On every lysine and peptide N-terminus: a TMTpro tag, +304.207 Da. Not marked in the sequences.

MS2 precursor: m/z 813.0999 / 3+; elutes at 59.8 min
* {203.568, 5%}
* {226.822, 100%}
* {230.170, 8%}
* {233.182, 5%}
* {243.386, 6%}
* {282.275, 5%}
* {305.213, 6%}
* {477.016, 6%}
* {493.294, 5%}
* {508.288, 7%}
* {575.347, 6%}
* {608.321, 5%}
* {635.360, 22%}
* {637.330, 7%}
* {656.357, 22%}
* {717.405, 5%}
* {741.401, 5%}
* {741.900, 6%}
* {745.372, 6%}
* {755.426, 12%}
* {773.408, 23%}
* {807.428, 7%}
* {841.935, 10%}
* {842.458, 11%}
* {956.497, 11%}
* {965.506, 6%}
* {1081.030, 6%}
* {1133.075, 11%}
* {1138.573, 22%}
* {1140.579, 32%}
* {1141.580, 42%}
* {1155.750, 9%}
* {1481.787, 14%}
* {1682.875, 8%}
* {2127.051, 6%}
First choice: STYVSNPDEAKEYLGR (confident)
Mods: only the fixed ones
Error: -0.1 ppm
Matched intensity: 34%
Bond coverage: 8 of 15
From protein: Penicillin-binding protein (Bd2460, Q6MKD9)
Stretches of unproven order: S1-T2, P7-D8, E9-K11, Y13-R16
Peak assignments:
* {203.568, 5%} ?
* {226.822, 100%} ?
* {230.170, 8%} ?
* {233.182, 5%} ?
* {243.386, 6%} ?
* {282.275, 5%} ?
* {305.213, 6%} whole tag
* {477.016, 6%} ?
* {493.294, 5%} b2
* {508.288, 7%} y4
* {575.347, 6%} ?
* {608.321, 5%} ?
* {635.360, 22%} y8^2
* {637.330, 7%} y5
* {656.357, 22%} b3
* {717.405, 5%} ?
* {741.401, 5%} y10^2
* {741.900, 6%} y10^2 13C
* {745.372, 6%} ?
* {755.426, 12%} b4
* {773.408, 23%} ?
* {807.428, 7%} precursor-NH3^3
* {841.935, 10%} y12^2
* {842.458, 11%} b5
* {956.497, 11%} b6
* {965.506, 6%} b12^2
* {1081.030, 6%} ?
* {1133.075, 11%} ?
* {1138.573, 22%} ?
* {1140.579, 32%} ?
* {1141.580, 42%} ?
* {1155.750, 9%} ?
* {1481.787, 14%} y10
* {1682.875, 8%} y12
* {2127.051, 6%} ?

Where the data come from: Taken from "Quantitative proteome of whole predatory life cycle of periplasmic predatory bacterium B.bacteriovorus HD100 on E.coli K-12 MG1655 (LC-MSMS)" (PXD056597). The sample was sourced from Bdellovibrio bacteriovorus HD100. Sample details: strain: HD100 and K-12 MG1655; material: cell pellet; genotype: wild type; medium: Ca/HEPES buffer. The sample was digested using trypsin. What were the spectra measured on? Orbitrap Fusion Lumos.